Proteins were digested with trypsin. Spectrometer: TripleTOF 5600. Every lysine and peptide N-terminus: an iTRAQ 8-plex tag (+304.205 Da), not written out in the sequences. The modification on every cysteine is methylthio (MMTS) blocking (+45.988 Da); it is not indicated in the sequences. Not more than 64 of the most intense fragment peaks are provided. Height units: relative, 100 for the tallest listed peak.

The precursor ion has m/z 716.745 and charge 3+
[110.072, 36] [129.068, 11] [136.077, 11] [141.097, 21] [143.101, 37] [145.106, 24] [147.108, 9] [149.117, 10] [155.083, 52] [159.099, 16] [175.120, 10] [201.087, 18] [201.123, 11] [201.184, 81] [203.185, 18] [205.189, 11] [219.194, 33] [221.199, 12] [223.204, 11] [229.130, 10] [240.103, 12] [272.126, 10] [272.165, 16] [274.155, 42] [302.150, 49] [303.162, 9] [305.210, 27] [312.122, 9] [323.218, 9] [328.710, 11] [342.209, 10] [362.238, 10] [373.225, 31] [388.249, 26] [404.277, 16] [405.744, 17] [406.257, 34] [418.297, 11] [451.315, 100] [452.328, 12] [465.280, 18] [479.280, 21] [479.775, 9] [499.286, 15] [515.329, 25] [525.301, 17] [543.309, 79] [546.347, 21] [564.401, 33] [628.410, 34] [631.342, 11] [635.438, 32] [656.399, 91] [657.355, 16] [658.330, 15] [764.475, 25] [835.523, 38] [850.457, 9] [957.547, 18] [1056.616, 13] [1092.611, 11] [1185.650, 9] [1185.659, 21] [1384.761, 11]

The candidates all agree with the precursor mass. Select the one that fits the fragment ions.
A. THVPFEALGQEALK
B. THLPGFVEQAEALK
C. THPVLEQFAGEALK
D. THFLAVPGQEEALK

B

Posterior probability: 99%
Peak annotations:
451.315: y1
656.399: b3
543.309: b2
155.083: int PG
302.150: int PGF
835.523: y5
110.072: imm(H)
628.410: a3
406.257: b1
564.401: y2
635.438: y3
515.329: a2
764.475: y4
479.280: b6 2+
1185.659: b8
957.547: b6
201.087: int AE
525.301: b2-H2O
405.744: b5 2+
657.355: b9 2+
272.165: b2 2+
1056.616: b7
328.710: b3 2+
1092.611: y7
1384.761: b10
272.126: int AEA